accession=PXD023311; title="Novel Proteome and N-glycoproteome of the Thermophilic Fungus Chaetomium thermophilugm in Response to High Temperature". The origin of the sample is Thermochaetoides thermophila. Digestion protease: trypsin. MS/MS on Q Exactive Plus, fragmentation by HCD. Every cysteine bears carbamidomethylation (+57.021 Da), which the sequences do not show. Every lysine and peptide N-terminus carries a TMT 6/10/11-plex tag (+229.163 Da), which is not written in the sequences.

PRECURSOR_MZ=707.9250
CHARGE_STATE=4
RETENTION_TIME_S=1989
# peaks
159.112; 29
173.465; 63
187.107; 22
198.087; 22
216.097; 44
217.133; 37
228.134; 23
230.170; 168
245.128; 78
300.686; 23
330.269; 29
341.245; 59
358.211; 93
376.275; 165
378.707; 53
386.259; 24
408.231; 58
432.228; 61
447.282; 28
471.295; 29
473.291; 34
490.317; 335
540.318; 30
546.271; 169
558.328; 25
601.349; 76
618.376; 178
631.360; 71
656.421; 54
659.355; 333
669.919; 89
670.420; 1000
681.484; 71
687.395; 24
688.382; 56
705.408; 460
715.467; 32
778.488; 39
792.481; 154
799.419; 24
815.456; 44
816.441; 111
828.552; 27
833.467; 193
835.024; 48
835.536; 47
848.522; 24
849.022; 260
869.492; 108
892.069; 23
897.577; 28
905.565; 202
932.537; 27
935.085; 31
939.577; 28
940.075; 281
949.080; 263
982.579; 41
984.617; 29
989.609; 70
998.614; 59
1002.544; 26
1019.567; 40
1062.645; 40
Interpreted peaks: {"internal SV-CO": 159.112, "internal SV": 187.107, "internal QS-H2O": 198.087, "internal QS": 216.097, "internal PF-CO": 217.133, "internal NL": 228.134, "cleaved tag": 230.170, "internal PF": 245.128, "internal PFL": 358.211, "y1": 376.275, "y5-H2O(2+)": 408.231, "b2": 432.228, "internal PFLL": 471.295, "y2-NH3": 473.291, "y2": 490.317, "b3": 546.271, "internal PFLLS": 558.328, "y3-NH3": 601.349, "y3": 618.376, "a4": 631.360, "b4": 659.355, "b8(2+)": 670.420, "internal PLIK": 681.484, "y4-H2O": 687.395, "y4-NH3": 688.382, "y4": 705.408, "internal IKPF": 715.467, "b10(2+)": 792.481, "y5-H2O": 815.456, "y5-NH3": 816.441, "y5": 833.467, "b11(2+)": 849.022, "b6": 869.492, "b12(2+)": 905.565, "y6": 932.537, "b13-H2O(2+)": 940.075, "b13(2+)": 949.080, "b7": 982.579, "b14-H2O(2+)": 989.609, "b14(2+)": 998.614, "y7-NH3": 1002.544, "y7": 1019.567, "b15(2+)": 1062.645}
Potential peptides:
1. SDNLPLIKPFLLSVQSQNK	high, 99%
Matched intensity: 88%; Bonds covered: 15 of 18; From protein: Clathrin heavy chain (CTHT_0072960, G0SHQ1); Protein's organism: Chaetomium thermophilum; Neutral mass: 2827.671 Da; Residues whose order the peaks leave open: S1-D2, P5-L6, P9-F10